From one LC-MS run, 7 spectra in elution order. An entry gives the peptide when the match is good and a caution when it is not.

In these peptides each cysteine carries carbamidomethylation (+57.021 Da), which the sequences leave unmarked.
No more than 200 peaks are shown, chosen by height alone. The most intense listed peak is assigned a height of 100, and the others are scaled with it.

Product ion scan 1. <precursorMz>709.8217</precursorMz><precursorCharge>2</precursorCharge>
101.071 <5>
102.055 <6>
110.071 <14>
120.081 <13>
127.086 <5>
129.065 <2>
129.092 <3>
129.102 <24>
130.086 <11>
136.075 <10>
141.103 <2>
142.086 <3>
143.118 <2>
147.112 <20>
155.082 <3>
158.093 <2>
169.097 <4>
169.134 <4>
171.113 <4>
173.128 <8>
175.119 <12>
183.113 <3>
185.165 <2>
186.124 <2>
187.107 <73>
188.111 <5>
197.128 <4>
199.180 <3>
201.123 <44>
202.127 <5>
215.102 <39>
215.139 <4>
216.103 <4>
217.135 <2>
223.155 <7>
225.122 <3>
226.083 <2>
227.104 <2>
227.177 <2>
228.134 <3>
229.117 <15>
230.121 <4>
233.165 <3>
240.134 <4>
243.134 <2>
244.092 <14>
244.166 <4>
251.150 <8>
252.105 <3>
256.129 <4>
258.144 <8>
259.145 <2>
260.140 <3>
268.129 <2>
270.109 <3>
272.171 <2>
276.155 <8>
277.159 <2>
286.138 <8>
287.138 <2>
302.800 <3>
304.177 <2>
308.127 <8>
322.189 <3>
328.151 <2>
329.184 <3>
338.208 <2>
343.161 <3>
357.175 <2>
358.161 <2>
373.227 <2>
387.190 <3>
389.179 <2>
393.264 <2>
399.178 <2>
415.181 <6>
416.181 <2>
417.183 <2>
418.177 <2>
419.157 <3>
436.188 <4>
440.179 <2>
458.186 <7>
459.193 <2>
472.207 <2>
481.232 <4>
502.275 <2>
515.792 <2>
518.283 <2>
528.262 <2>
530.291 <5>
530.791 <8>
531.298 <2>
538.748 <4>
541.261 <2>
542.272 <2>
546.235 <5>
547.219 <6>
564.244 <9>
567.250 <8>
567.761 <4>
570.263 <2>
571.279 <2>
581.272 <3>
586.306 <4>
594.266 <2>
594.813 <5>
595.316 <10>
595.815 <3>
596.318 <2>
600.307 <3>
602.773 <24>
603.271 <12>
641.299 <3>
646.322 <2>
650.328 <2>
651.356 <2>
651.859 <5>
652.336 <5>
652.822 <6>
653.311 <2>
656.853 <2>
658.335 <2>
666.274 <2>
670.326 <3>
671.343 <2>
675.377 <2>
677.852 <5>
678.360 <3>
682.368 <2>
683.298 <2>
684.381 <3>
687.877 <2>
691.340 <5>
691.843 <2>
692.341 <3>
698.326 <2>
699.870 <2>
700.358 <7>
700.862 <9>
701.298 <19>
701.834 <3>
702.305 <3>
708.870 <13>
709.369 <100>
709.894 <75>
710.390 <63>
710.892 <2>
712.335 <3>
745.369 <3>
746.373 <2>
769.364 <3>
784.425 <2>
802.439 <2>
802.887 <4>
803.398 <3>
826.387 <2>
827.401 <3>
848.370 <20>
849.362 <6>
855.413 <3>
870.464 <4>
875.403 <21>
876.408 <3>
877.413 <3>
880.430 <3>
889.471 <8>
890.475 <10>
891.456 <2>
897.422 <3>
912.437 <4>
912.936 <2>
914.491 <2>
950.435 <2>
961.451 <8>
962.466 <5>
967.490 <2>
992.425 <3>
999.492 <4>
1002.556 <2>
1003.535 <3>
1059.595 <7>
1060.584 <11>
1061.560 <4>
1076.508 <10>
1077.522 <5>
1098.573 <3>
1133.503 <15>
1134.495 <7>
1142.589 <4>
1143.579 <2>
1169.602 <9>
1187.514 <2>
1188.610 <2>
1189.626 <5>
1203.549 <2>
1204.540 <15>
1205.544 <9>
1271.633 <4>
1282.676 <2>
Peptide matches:
  DVAGDIFHQQ(+0.98)CK: 75%
  DVAGDIFHQCQ(+0.98)K: 25%
Two adjacent residues could be the other way round.
Peak identities (first sequence):
101.07 → Q immonium
110.07 → H immonium
120.08 → F immonium
129.07 → int. AG
129.10 → y1-18
130.09 → y1-17
143.12 → int. VA-28
147.11 → y1
171.11 → int. VA
187.11 → a2
188.11 → a2+i
201.12 → int. DI-28
202.13 → int. DI-28+i
215.10 → b2
216.10 → b2+i
228.13 → int. VAG
229.12 → int. DI
230.12 → int. DI+i
244.09 → int. AGD
258.14 → a3
259.15 → a3+i
268.13 → b3-18
286.14 → b3
343.16 → b4
357.18 → int. AGDI
418.18 → y3-18
419.16 → y3-17
436.19 → y3
440.18 → b5-18
458.19 → b5
459.19 → b5+i
481.23 → y7^2
538.75 → y8^2
546.24 → y4-18
547.22 → y4-17
564.24 → y4
567.25 → y9^2
571.28 → b6
594.27 → y10-17^2
602.77 → y10^2
603.27 → y10^2+i
701.30 → y5
702.31 → y5+i
848.37 → y6
961.45 → y7
1133.50 → y9
1187.51 → y10-17
1204.54 → y10
1205.54 → y10+i

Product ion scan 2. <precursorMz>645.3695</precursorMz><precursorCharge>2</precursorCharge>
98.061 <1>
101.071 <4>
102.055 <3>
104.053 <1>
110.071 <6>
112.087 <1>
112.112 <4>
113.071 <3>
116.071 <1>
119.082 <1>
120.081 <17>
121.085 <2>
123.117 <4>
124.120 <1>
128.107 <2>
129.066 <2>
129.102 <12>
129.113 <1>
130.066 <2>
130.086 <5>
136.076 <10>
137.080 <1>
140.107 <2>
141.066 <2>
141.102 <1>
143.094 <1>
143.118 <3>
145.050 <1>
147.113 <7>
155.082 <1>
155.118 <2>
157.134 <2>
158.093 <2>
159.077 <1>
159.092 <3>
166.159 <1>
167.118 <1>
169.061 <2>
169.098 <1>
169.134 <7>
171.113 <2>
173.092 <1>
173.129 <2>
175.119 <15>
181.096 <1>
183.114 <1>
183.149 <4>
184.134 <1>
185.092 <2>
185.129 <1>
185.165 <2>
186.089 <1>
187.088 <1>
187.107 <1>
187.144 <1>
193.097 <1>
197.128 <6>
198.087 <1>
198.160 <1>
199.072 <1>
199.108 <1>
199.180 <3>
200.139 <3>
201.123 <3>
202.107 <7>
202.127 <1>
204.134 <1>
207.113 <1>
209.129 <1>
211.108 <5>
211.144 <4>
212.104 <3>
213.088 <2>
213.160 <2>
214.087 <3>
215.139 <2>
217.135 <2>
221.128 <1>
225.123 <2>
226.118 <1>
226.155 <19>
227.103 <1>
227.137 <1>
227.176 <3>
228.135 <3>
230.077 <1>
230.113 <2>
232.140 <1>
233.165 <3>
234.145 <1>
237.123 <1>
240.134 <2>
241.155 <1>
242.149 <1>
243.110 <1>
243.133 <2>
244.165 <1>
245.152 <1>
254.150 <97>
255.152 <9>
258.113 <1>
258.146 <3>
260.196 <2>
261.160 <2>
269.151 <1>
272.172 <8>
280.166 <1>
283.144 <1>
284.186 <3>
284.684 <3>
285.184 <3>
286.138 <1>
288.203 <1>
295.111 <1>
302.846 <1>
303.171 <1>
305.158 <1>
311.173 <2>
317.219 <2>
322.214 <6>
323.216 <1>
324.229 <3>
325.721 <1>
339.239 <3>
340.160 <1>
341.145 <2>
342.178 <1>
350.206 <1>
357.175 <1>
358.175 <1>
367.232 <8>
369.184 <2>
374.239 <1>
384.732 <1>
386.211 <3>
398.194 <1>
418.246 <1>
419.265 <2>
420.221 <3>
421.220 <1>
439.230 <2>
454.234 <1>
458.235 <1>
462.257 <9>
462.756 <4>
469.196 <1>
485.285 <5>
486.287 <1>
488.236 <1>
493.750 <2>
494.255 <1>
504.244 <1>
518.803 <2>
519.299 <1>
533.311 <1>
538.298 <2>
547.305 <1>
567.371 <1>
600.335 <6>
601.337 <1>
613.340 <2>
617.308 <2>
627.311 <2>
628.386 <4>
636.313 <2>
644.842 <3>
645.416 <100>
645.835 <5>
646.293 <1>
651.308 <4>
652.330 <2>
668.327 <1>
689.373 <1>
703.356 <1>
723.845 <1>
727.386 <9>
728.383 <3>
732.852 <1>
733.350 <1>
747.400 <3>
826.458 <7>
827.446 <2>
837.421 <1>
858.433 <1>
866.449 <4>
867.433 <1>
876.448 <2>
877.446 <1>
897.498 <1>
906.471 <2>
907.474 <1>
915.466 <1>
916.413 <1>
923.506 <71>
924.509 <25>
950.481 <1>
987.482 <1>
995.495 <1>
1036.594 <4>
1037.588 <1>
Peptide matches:
  (+26.02)-LNIPVNQVNPR: 85%
Taxon: Mus musculus
Peak identities:
101.07 → Q immonium
112.09 → R-17 immonium
112.11 → a1
129.11 → R immonium
140.11 → b1
158.09 → y1-17
169.13 → int. PV-28
175.12 → y1
183.15 → int. IP-28
197.13 → int. PV
200.14 → int. NI-28
211.14 → int. IP
212.10 → int. NP
226.16 → a2
228.14 → int. NI
237.12 → b2-17
243.11 → int. NQ
254.15 → b2
255.15 → b2+i
272.17 → y2
311.17 → int. PVN
339.24 → a3
342.18 → int. VNQ
350.21 → b3-17
367.23 → b3
369.18 → y3-17
386.21 → y3
439.23 → int. PVNQ
462.26 → y8^2
462.76 → y8^2+i
485.29 → y4
486.29 → y4+i
518.80 → y9^2
538.30 → int. PVNQV
613.34 → y5
727.39 → y6
826.46 → y7
906.47 → y8-17
907.47 → y8-17+i
923.51 → y8
924.51 → y8+i
1036.59 → y9

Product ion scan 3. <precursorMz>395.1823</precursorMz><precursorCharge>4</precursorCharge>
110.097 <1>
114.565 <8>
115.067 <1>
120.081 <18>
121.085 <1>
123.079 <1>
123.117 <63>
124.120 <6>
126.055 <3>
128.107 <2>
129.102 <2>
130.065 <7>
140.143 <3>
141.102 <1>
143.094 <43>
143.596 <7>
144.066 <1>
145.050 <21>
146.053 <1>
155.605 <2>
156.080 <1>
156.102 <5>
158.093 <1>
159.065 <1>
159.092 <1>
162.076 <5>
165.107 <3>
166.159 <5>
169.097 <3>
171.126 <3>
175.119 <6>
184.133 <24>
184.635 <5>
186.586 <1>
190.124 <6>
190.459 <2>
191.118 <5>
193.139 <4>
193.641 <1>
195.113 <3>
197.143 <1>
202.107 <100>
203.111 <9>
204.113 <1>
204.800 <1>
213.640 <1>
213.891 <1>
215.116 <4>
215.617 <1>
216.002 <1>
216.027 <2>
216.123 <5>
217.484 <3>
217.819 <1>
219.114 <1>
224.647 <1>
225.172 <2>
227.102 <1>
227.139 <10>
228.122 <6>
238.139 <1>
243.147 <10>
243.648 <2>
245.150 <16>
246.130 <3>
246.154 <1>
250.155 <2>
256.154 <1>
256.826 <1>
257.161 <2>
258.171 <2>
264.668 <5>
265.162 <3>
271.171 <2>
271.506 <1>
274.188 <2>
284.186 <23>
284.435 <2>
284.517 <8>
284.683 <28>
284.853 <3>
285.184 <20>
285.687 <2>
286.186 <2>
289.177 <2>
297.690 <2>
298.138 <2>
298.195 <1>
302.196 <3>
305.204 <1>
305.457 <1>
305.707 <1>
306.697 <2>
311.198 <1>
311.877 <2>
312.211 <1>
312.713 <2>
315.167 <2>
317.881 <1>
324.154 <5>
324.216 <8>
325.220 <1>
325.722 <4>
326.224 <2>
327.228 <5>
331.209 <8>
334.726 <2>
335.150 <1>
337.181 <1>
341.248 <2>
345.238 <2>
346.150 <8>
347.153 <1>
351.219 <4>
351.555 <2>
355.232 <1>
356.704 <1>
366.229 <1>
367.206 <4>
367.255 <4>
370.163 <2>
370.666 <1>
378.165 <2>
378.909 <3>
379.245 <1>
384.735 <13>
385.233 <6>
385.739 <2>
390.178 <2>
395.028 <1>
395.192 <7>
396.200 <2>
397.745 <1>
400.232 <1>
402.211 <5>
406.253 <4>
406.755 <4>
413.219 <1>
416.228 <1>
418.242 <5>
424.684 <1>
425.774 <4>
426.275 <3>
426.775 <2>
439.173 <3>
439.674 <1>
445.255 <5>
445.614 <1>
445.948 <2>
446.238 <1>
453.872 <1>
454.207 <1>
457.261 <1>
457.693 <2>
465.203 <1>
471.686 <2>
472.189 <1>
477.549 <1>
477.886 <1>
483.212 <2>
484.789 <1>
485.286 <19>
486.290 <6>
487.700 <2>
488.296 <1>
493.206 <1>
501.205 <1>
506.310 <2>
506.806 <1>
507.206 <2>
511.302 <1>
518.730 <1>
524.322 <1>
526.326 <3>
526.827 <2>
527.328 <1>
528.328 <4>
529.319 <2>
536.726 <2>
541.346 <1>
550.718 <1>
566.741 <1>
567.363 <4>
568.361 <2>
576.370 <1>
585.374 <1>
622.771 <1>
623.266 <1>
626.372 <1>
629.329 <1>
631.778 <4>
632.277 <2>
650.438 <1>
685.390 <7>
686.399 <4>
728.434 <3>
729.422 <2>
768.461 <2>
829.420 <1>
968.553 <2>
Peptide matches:
  FAPPEAPEPWSGVR + a calcium ion in place of two protons (+37.947 Da) (site open): 40%
Peak identities:
120.08 → F immonium
121.09 → F immonium+i
158.09 → y1-17
159.09 → W immonium
175.12 → y1
191.12 → a2
219.11 → b2
257.16 → y2-17
274.19 → y2
331.21 → y3
400.23 → y4-18
413.22 → b4
418.24 → y4
483.21 → y8^2
518.73 → y9^2
622.77 → y11-18^2
623.27 → y11-17^2
631.78 → y11^2
632.28 → y11^2+i

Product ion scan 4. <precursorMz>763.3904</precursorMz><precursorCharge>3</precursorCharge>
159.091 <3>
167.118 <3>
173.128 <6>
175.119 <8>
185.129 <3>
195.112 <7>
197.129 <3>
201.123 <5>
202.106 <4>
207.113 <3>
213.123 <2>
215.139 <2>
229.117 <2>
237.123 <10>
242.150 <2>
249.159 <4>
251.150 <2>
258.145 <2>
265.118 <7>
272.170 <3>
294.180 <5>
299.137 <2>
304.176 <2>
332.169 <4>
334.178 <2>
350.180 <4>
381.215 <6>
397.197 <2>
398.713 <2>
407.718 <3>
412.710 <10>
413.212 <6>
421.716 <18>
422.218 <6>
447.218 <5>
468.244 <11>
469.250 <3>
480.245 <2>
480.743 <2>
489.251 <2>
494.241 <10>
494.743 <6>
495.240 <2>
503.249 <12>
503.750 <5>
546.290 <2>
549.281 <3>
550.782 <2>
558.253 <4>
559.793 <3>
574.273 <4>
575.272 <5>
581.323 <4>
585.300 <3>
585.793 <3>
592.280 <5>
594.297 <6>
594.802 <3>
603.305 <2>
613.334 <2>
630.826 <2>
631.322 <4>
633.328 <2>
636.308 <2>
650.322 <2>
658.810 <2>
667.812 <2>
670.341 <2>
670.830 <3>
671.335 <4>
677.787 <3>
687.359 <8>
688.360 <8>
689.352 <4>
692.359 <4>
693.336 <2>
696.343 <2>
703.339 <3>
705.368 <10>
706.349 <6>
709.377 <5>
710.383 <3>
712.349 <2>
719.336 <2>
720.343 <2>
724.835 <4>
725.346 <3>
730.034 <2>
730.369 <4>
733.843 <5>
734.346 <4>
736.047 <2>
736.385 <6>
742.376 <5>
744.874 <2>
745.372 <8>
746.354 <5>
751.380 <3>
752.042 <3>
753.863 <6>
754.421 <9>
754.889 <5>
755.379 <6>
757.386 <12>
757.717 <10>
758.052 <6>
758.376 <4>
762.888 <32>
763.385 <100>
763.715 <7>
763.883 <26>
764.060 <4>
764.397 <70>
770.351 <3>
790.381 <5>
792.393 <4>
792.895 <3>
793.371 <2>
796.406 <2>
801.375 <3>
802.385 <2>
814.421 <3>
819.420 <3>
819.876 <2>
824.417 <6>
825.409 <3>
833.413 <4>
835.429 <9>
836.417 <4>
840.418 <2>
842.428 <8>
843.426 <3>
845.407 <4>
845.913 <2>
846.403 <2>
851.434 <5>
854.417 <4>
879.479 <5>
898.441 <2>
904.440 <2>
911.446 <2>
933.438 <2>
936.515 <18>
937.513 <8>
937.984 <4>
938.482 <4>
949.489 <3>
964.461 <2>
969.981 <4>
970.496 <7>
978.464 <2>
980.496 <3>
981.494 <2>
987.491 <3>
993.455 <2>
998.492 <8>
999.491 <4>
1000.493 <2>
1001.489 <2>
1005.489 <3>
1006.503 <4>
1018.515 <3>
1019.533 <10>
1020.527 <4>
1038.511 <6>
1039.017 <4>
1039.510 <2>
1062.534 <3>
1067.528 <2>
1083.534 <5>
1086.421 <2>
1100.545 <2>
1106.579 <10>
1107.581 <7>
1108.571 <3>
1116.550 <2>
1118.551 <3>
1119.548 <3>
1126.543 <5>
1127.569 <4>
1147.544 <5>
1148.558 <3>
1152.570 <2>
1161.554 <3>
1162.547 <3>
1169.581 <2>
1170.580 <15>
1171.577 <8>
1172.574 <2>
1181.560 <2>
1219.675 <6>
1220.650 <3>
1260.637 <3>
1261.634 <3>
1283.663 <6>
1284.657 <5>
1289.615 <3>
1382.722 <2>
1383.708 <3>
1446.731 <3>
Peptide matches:
  (+42.01)-LGHNQLHYLSM(+15.99)GGLQISSFK: 65%
Peak identities:
173.13 → int. LS-28
185.13 → a2
195.11 → b2-18
201.12 → int. LS
213.12 → b2
242.15 → int. QL
251.15 → int. LH
294.18 → y2
332.17 → b3-18
350.18 → b3
381.22 → y3
412.71 → b7-18^2
413.21 → b7-18^2+i
421.72 → b7^2
422.22 → b7^2+i
468.24 → y4
469.25 → y4+i
494.24 → b8-18^2
494.74 → b8-18^2+i
495.24 → b8-18^2+2i
503.25 → b8^2
503.75 → b8^2+i
550.78 → b9-18^2
559.79 → b9^2
574.27 → b5-18
581.32 → y5
585.79 → y11^2
592.28 → b5
594.30 → b10-18^2
594.80 → b10-18^2+i
603.31 → b10^2
633.33 → y12-18^2
667.81 → b11-18^2
687.36 → b6-18
692.36 → y6-17
705.37 → b6
709.38 → y6
710.38 → y6+i
724.84 → b13-18^2
725.35 → b13-17^2
733.84 → b13^2
734.35 → b13^2+i
757.39 → precursor-18^3
757.72 → precursor-18^3+i
758.05 → precursor-18^3+2i
763.39 → precursor^3
763.72 → precursor^3+i
790.38 → b14^2
792.39 → y14^2
792.90 → y14^2+i
824.42 → b7-18
825.41 → b7-17
840.42 → y15-17^2
842.43 → b7
843.43 → b7+i
845.41 → b15-18^2
845.91 → b15-18^2+i
854.42 → b15^2
879.48 → y8
904.44 → y16-17^2
936.52 → y9
937.51 → y9+i
937.98 → y17-64^2
938.48 → y17-64^2+i
969.98 → y17^2
987.49 → b8-18
1005.49 → b8
1038.51 → y18^2
1039.02 → y18^2+i
1039.51 → y18^2+2i
1062.53 → b19-18^2
1083.53 → y10
1100.55 → b9-18
1106.58 → y11-64
1107.58 → y11-64+i
1118.55 → b9
1119.55 → b9+i
1152.57 → y11-18
1170.58 → y11
1171.58 → y11+i
1172.57 → y11+2i
1283.66 → y12
1284.66 → y12+i
1382.72 → y13-64
1446.73 → y13

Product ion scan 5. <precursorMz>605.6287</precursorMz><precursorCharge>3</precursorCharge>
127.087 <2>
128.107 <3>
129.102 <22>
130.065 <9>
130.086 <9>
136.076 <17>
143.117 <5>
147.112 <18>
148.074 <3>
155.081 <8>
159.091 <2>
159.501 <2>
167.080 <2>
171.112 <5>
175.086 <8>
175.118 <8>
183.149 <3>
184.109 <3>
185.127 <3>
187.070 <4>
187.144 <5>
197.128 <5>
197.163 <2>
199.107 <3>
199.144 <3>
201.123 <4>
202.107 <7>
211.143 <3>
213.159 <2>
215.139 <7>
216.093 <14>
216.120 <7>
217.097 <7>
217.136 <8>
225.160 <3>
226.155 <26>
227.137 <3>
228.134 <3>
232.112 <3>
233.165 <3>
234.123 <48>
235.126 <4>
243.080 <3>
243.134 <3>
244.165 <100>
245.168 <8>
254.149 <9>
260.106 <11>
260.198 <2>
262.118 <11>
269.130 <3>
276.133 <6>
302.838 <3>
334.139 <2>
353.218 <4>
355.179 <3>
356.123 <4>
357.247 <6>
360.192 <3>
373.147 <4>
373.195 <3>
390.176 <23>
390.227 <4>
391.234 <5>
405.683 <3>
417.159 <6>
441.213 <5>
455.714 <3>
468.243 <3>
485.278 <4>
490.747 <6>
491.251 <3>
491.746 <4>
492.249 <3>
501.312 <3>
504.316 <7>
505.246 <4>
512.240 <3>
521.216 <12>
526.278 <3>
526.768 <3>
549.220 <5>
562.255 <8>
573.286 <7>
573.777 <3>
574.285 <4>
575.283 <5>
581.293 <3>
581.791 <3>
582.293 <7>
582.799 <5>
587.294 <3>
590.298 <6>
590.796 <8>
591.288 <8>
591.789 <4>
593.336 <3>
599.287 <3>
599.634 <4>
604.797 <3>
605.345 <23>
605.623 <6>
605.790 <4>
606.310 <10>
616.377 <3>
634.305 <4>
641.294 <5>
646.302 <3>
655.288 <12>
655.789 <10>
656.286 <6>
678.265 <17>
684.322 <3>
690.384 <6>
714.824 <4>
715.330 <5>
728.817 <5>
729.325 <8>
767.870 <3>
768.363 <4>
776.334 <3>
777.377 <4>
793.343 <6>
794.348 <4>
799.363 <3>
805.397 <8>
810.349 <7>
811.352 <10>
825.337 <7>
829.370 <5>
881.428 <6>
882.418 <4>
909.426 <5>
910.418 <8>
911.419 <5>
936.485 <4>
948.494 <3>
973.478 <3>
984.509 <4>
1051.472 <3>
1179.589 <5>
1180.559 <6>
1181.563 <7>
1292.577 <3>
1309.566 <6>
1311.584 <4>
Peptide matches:
  NFQMIPGVVDGEFLPK with an aluminium ion in place of three protons (+23.958 Da); the site is not settled: 90%
Taxon: Mus musculus
Peak identities:
129.10 → y1-18
130.09 → y1-17
147.11 → y1
226.16 → y2-18
227.14 → y2-17
234.12 → a2
235.13 → a2+i
244.17 → y2
245.17 → y2+i
254.15 → int. PGV
262.12 → b2
334.14 → int. GEF
353.22 → int. PGVV
357.25 → y3
373.15 → b3-17
390.18 → b3
455.71 → y8-18^2
504.32 → y4
505.25 → y9-18^2
521.22 → b4
549.22 → int. PGVVD(+23.96)G
582.29 → y11-18^2
582.80 → y11-18^2+i
591.29 → y11^2
591.79 → y11^2+i
599.63 → precursor-18^3
605.62 → precursor^3
606.31 → a5
634.31 → b5
690.38 → y6
768.36 → y14-18^2
777.38 → y14^2
811.35 → y7-18
829.37 → y7
910.42 → y8-18
911.42 → y8-18+i
1181.56 → y11
1311.58 → b12

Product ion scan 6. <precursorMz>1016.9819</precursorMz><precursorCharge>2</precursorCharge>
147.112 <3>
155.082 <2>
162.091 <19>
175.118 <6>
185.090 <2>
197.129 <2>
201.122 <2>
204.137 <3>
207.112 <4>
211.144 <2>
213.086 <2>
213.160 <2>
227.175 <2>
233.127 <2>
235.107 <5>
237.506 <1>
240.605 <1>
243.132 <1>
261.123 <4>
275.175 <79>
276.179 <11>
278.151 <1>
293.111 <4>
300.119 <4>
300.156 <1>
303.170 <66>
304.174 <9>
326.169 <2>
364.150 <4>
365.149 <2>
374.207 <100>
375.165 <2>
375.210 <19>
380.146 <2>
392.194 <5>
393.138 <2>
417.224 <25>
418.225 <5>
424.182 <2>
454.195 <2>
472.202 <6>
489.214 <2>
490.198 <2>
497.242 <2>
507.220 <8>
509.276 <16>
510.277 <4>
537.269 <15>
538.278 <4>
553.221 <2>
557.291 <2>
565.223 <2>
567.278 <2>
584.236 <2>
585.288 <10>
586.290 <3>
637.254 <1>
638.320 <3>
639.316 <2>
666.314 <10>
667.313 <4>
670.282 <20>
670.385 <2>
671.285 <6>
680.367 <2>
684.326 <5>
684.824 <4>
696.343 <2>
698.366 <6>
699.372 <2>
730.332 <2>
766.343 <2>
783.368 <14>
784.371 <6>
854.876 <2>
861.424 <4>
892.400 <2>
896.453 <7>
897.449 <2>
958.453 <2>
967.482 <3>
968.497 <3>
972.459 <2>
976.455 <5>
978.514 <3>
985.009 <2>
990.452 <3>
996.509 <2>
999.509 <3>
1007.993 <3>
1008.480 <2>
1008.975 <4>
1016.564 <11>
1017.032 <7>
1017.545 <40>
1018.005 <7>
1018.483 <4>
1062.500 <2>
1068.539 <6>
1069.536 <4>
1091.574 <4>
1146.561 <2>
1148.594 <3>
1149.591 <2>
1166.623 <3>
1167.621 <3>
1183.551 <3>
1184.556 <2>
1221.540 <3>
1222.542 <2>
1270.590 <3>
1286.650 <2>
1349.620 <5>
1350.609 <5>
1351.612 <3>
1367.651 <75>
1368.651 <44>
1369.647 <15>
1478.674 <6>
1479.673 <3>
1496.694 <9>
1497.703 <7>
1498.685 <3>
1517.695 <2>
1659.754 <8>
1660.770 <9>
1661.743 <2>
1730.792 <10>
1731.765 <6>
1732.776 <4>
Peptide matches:
  (+26.02)-LYAYEPSDTALLYDNMK: 90%
Taxon: Mus musculus
Peak identities:
147.11 → y1
185.09 → int. PS
207.11 → int. YA-28
227.18 → int. LL
235.11 → int. YA
261.12 → y2-17
275.18 → a2
276.18 → a2+i
278.15 → y2
293.11 → int. YE
300.12 → int. PSD
303.17 → b2
304.17 → b2+i
364.15 → int. AYE
374.21 → b3
375.17 → y3-17
375.21 → b3+i
392.19 → y3
393.14 → int. YDN
472.20 → int. PSDTA
489.21 → y4-18
490.20 → y4-17
507.22 → y4
509.28 → a4
510.28 → a4+i
537.27 → b4
585.29 → int. PSDTAL
586.29 → int. PSDTAL+i
638.32 → a5
666.31 → b5
667.31 → b5+i
670.28 → y5
671.29 → y5+i
684.33 → y12^2
684.82 → y12^2+i
766.34 → y6-17
783.37 → y6
784.37 → y6+i
896.45 → y7
897.45 → y7+i
967.48 → y8
1008.48 → precursor-17^2
1008.98 → precursor-17^2+i
1068.54 → y9
1069.54 → y9+i
1183.55 → y10
1184.56 → y10+i
1270.59 → y11
1349.62 → y12-18
1367.65 → y12
1368.65 → y12+i
1369.65 → y12+2i
1478.67 → y13-18
1479.67 → y13-18+i
1496.69 → y13
1497.70 → y13+i
1659.75 → y14
1660.77 → y14+i
1730.79 → y15

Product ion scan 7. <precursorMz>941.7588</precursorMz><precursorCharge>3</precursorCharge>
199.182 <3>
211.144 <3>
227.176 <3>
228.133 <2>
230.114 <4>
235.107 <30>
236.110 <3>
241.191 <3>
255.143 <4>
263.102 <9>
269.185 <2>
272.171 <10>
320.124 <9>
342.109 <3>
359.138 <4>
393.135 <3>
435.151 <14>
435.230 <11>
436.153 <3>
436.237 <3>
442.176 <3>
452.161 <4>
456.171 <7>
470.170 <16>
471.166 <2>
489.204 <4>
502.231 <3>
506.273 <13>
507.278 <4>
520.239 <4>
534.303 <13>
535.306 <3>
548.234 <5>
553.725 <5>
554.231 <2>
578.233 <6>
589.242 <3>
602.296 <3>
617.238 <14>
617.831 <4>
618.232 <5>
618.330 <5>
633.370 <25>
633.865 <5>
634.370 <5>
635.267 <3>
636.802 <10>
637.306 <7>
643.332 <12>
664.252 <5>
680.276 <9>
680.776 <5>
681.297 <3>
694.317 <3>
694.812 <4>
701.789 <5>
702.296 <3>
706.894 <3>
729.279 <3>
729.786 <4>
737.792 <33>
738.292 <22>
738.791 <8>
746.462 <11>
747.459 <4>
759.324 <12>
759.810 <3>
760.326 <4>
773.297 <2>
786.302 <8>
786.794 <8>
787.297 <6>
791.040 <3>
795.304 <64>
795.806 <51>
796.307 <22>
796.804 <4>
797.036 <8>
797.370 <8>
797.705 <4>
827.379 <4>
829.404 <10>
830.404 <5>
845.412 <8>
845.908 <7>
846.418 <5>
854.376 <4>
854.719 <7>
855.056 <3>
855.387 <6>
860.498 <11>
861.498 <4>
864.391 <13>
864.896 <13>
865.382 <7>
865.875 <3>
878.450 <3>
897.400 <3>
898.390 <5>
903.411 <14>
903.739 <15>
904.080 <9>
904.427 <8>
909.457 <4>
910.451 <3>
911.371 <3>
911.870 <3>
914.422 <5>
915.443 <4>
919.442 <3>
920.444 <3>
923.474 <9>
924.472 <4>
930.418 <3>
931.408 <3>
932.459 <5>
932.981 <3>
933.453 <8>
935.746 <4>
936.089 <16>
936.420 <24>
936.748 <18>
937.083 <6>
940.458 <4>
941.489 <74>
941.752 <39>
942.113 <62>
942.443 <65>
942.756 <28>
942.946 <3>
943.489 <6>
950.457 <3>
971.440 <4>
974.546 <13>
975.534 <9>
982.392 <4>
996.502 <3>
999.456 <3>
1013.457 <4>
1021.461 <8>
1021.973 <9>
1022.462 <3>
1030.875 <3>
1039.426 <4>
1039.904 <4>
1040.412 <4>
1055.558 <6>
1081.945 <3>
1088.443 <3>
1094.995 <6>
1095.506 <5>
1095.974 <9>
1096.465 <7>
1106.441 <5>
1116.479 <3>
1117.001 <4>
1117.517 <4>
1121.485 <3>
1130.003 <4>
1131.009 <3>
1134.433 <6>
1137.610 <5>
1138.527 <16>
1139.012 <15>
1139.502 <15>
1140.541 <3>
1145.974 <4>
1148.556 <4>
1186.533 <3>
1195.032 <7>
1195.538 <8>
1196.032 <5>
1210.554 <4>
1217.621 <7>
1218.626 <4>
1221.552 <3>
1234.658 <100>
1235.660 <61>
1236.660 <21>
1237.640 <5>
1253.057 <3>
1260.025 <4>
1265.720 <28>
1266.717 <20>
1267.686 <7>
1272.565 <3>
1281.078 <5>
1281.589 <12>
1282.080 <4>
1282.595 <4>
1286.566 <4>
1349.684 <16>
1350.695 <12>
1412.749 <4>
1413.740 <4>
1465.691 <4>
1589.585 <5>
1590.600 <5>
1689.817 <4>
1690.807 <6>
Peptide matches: no peptide assigned

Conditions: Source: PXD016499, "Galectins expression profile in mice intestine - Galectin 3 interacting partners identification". The biological source of the sample is Mus musculus. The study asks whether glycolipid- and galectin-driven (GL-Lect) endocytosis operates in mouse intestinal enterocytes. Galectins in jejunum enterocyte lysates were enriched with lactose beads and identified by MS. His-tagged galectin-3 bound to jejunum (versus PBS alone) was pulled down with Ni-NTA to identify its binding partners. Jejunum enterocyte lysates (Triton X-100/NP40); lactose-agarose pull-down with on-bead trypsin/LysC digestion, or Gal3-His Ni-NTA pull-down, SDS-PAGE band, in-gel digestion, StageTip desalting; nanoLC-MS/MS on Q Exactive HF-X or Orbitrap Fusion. Sample details: strain: C57BL/6; material: jejunum enterocytes. Protein digestion was performed with trypsin. Method used for fragmentation: HCD.